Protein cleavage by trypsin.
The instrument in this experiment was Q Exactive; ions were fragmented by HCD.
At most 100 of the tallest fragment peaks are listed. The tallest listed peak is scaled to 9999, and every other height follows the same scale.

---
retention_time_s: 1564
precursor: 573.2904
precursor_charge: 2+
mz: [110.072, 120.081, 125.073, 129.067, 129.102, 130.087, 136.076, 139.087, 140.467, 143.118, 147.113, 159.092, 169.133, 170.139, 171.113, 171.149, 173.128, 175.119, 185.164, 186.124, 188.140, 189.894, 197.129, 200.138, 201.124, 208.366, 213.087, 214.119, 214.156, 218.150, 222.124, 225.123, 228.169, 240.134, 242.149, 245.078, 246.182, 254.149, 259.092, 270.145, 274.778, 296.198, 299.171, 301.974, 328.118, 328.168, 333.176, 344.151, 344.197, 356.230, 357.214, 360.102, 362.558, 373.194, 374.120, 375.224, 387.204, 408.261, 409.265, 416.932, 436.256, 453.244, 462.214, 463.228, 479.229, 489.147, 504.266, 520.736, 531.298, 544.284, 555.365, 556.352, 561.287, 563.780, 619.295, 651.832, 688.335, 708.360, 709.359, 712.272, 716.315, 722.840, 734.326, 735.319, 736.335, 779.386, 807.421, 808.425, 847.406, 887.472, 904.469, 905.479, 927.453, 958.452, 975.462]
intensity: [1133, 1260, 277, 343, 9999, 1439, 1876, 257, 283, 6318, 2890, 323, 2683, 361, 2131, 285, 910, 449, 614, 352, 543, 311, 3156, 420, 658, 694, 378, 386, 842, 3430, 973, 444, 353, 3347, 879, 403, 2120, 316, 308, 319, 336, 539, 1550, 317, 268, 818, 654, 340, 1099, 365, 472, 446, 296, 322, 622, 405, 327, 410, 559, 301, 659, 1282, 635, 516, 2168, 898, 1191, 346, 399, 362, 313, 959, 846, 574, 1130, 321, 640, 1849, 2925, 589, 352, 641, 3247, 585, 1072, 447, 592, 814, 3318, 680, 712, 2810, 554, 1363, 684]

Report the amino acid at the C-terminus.
Lysine (K).

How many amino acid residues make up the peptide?
Peptide length = 10 residues.

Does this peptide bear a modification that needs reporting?
No reportable modification.

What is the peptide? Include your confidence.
{"GLQIDDEEVK": "99%"}

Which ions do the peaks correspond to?
y1-H2O 129.10
y1-NH3 130.09
a2 143.12
y1 147.11
b2 171.11
y2-H2O 228.17
y2 246.18
b3 299.17
y3-H2O 357.21
internal-DDE 360.10
internal-DEE 374.12
y3 375.22
y8-H2O(2+) 479.23
internal-DDEE 489.15
y4 504.27
y5 619.30
y6-H2O 716.32
y6 734.33
y7 847.41
y8 975.46

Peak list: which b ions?
b2 and b3.

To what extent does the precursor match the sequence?
The theoretical value, m/z 573.2879, yields a relative error of +4.4 ppm.

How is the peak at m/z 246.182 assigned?
The signal at m/z 246.182 is annotated y2: the last 2 residues (VK), charge 1+.